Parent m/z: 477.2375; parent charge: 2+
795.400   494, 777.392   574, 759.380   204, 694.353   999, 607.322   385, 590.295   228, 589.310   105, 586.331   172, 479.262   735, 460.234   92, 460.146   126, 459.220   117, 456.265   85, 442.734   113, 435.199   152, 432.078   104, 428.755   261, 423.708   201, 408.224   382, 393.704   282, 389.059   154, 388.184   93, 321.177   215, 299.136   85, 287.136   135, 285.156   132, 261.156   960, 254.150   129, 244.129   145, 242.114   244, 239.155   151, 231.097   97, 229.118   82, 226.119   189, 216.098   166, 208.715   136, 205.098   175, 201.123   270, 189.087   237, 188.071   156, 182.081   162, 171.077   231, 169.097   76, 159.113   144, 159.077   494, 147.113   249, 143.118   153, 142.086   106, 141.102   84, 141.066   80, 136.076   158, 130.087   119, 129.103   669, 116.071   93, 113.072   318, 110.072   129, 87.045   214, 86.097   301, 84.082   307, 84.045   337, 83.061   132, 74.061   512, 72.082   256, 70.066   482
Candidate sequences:
* ASTSQAFNK	firm
Mods: none
Mass error: -1.0 ppm
Share of listed intensity explained: 52%
Backbone bonds with an ion: 7 of 8
From protein: Calmin (CLMN, Q96JQ2)
Protein positions: 574-582
Species: Homo sapiens
Precursor neutral mass: 952.460 Da
Peaks accounted for: 74.061 imm. T, 84.045 imm. Q-NH3, 84.082 imm. K-NH3, 129.103 y(1)-H2O, 130.087 y(1)-NH3, 141.066 b(2)-H2O, 147.113 y(1), 159.077 b(2), 242.114 b(3)-H2O, 244.129 y(2)-NH3, 261.156 y(2), 287.136 internal SQA, 388.184 internal TSQA, 408.224 y(3), 479.262 y(4), 590.295 y(5)-NH3, 607.322 y(5), 694.353 y(6), 777.392 y(7)-H2O, 795.400 y(7)

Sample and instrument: Sample organism: Homo sapiens. Conditions of this sample: material: ovarian tumor tissue; clinical group: high-grade serous ovarian carcinoma; extract: MHC class I immunoprecipitated peptides (W6/32). Prep note: protease digestion skipped. Instrument = Q Exactive HF.